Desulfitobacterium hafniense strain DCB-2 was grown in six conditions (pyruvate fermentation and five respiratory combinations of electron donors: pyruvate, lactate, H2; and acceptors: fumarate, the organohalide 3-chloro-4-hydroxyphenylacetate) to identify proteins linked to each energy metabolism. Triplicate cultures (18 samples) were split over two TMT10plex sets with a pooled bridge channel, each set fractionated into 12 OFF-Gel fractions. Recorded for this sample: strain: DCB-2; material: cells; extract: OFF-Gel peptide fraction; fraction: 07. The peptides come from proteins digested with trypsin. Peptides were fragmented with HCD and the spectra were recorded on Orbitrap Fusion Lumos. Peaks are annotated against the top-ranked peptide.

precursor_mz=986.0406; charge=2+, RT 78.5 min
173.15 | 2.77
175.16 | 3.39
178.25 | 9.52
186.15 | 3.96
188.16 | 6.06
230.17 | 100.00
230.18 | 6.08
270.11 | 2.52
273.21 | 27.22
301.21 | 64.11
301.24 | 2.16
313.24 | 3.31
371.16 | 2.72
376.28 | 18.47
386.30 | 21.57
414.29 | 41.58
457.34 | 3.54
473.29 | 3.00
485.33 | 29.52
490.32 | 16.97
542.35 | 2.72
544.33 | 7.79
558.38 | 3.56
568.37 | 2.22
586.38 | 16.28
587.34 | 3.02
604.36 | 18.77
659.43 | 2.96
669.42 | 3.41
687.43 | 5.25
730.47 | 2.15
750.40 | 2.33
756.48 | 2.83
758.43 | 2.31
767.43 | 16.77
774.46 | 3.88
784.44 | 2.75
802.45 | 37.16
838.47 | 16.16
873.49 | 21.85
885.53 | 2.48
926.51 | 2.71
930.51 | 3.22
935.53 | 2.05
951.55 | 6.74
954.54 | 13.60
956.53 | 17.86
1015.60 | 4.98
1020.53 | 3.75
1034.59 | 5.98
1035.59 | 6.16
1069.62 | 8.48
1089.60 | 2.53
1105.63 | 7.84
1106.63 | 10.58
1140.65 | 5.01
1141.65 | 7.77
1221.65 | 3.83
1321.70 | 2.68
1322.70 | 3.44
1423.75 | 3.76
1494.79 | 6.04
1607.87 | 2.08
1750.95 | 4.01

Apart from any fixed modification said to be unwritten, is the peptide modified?
Reportable modification: yes; a TMT 6/10/11-plex tag on the N-terminus, oxidation on M8 and a TMT 6/10/11-plex tag on K14.

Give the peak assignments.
{"y1+ +K[+229.1629]": 376.28, "y2+ +N": 490.32, "y3+ +N": 604.36, "y4+ +Y": 767.43, "y5+ +A": 838.47, "y6+ +I": 951.55, "b1+ +[+229.1629]-A": 301.21, "b2+ +I": 414.29, "b3+ +A": 485.33, "b4+ +T": 586.38, "b5+ +T": 687.43, "b6+ +D": 802.45, "b7+ +A": 873.49, "b8+ +M[+15.9949]": 1020.53, "y2-NH3+": 473.29, "y3-NH3+": 587.34, "y4-NH3+": 750.40, "y7-CH4SO+": 1034.59, "y8-CH4SO+": 1105.63, "y10-CH4SO+": 1321.70, "b4-H2O+": 568.37, "b5-H2O+": 669.42, "b6-H2O+": 784.44, "b8-CH4SO+": 956.53, "b9-CH4SO+": 1069.62, "b10-CH4SO+": 1140.65, "a1+": 273.21, "a2+": 386.30, "a3+": 457.34, "a4+": 558.38, "a5+": 659.43, "a6+": 774.46, "intact tag": 230.17, "y7-CH4SO+ isotope": 1035.59, "y8-CH4SO+ isotope": 1106.63, "y10-CH4SO+ isotope": 1322.70}

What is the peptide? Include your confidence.
[+229.1629]-AIATTDAM[+15.9949]IAYNNK[+229.1629]
Chance of being right: 99%

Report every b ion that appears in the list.
b1, b2, b3, b4, b5, b6, b7 and b8.

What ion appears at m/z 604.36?
m/z 604.36 = y3+; the last 3 residues (NNK), charge 1+.

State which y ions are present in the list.
y1, y2, y3, y4, y5 and y6.